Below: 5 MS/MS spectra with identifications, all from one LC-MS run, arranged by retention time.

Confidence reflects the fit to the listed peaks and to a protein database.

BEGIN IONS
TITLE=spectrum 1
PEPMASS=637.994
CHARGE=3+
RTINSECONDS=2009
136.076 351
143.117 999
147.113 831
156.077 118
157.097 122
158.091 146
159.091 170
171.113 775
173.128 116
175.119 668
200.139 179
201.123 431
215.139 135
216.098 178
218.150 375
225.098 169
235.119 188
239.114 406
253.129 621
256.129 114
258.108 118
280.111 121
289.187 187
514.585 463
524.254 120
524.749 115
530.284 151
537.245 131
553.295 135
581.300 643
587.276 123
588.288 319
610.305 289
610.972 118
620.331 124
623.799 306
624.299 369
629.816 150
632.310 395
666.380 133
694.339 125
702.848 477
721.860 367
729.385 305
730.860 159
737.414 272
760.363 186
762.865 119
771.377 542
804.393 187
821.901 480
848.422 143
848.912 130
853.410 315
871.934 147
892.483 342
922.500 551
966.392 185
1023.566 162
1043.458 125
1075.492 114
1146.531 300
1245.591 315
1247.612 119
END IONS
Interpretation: AVVTHSSGNHGQALTYAAK, 99%
Labelled peaks: {"136.076": "immonium Y", "143.117": "a2+", "147.113": "y1+", "171.113": "b2+", "200.139": "y2-H2O+", "201.123": "y2-NH3+", "215.139": "int(LT)", "218.150": "y2+", "225.098": "int(HS)", "239.114": "int(TH)", "289.187": "y3+", "524.254": "b11++", "530.284": "y10++", "553.295": "y5+", "588.288": "b12++", "623.799": "b13++", "624.299": "b13++ isotope", "666.380": "y6+", "694.339": "y14-NH3++", "702.848": "y14++", "721.860": "b15-H2O++", "730.860": "b15++", "737.414": "y7+", "762.865": "y15-NH3++", "771.377": "y15++", "821.901": "y16++", "853.410": "b9+", "922.500": "y9+"}

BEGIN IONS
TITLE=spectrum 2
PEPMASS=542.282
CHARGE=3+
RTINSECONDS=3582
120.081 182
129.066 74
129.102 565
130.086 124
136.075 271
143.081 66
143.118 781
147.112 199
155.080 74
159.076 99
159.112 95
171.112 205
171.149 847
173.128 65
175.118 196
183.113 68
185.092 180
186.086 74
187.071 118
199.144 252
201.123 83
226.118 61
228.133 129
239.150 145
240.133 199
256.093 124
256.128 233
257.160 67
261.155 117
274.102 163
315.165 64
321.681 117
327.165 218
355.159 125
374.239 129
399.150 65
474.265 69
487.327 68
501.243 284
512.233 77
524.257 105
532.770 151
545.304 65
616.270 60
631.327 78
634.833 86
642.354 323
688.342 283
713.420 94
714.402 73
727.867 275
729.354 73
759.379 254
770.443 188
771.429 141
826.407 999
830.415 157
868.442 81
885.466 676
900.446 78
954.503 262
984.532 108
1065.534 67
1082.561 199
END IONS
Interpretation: GAGAAAAAALEEPAAAGQK, 90%
Labelled peaks: {"129.066": "b2+", "129.102": "y1-H2O+", "130.086": "y1-NH3+", "147.112": "y1+", "186.086": "b3+", "257.160": "y2-H2O+", "315.165": "y3-NH3+", "321.681": "y7++", "474.265": "y5+", "545.304": "y6+", "642.354": "y7+", "900.446": "y9+"}
Probably co-isolated: AVGESVQKPLDYYR (3+), giving b2+ 171.112, y1+ 175.118, b3+ 228.133, y3+ 501.243, y4+ 616.270, y5+ 729.354, y6+ 826.407, y7+ 954.503, y8+ 1082.561

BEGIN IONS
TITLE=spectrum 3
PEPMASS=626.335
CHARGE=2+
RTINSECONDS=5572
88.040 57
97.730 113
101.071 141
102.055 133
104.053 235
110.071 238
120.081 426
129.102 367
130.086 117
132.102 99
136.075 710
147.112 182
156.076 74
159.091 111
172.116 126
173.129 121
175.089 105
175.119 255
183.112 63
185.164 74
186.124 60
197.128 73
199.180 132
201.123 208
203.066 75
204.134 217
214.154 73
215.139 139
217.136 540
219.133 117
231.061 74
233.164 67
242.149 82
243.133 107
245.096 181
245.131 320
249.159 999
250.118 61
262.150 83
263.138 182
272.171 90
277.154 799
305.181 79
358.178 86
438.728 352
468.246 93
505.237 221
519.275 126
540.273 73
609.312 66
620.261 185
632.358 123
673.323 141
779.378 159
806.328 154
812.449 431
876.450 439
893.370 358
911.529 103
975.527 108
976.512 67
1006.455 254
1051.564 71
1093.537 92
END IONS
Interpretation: YIVPM(+15.99)ITVDGK, 99%
Labelled peaks: {"88.040": "immonium D", "104.053": "immonium M", "129.102": "y1-H2O+", "130.086": "y1-NH3+", "136.075": "immonium Y", "147.112": "y1+", "186.124": "y2-H2O+", "204.134": "y2+", "249.159": "a2+", "277.154": "b2+", "358.178": "int(PM(+15.99)I)", "438.728": "y8++", "519.275": "y5+", "632.358": "y6+", "673.323": "int(PM(+15.99)ITVD)", "812.449": "y8-CH4SO+", "876.450": "y8+"}
Probably co-isolated: MLLSWDGGESR (2+), giving y1+ 175.119, b2+ 245.131, y2+ 262.150, y5+ 505.237, y6+ 620.261, y8+ 893.370, y9+ 1006.455

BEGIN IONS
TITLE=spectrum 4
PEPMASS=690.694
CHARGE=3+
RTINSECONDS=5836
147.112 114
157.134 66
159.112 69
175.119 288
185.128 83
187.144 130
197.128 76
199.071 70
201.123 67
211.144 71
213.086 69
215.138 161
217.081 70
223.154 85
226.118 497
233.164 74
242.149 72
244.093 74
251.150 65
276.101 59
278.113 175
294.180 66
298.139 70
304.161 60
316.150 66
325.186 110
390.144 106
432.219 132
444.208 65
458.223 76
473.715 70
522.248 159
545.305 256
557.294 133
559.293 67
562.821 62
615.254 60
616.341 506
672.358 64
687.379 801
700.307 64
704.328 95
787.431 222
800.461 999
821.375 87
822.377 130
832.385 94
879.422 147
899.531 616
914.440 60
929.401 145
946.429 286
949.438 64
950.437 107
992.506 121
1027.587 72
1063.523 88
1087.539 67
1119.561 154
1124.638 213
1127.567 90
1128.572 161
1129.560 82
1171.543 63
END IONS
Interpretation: LTDQVM(+15.99)QNPQVLAALQER, 99%
Labelled peaks: {"157.134": "int(LA-CO)", "175.119": "y1+", "185.128": "int(LA)", "187.144": "a2+", "197.128": "b2-H2O+", "199.071": "int(TD-H2O)", "215.138": "b2+", "217.081": "int(TD)", "226.118": "int(PQ)", "242.149": "int(LQ)", "244.093": "int(DQ)", "276.101": "int(M(+15.99)Q)", "304.161": "y2+", "325.186": "int(PQV)", "390.144": "int(M(+15.99)QN)", "432.219": "y3+", "444.208": "int(TDQV)", "458.223": "b4+", "545.305": "y4+", "557.294": "b5+", "562.821": "y10++", "616.341": "y5+", "687.379": "y6+", "704.328": "b6+", "800.461": "y7+", "832.385": "b7+", "899.531": "y8+", "929.401": "b8-NH3+", "946.429": "b8+", "1027.587": "y9+", "1124.638": "y10+", "1171.543": "b10+"}

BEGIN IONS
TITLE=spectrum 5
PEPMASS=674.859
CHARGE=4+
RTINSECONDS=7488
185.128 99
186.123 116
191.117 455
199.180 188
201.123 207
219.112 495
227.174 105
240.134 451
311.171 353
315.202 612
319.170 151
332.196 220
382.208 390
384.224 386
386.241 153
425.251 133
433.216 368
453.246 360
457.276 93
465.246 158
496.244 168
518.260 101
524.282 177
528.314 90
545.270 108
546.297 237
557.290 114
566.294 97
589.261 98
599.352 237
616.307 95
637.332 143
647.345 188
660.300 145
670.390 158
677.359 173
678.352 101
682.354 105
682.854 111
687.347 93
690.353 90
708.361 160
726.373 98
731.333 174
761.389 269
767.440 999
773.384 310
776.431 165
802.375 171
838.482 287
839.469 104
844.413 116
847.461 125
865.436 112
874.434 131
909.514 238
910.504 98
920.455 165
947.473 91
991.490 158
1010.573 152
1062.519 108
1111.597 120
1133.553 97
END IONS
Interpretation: AFLADPSAFAAAAPAAAATTAAPAAAAAPAK, 99%
Labelled peaks: {"185.128": "int(LA)", "191.117": "a2+", "201.123": "y2-NH3+", "219.112": "b2+", "240.134": "int(AAP)", "311.171": "int(AAAP)", "315.202": "y3+", "332.196": "b3+", "382.208": "int(PAAAA)", "384.224": "y9++", "386.241": "y4+", "453.246": "int(PAAAAA)", "457.276": "y5+", "518.260": "b5+", "528.314": "y6+", "545.270": "int(PSAFAA)", "599.352": "y7+", "670.390": "y8+", "767.440": "y9+", "773.384": "b8+", "838.482": "y10+", "909.514": "y11+", "920.455": "b9+", "991.490": "b10+", "1010.573": "y12+", "1062.519": "b11+", "1111.597": "y13+", "1133.553": "b12+"}

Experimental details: Sample species: Mus musculus. Conditions of this sample: material: whole brain; genotype: wild type (Grb2 fl/fl control). Proteolytic enzyme: trypsin. How were the spectra acquired? On Q Exactive Plus, using HCD.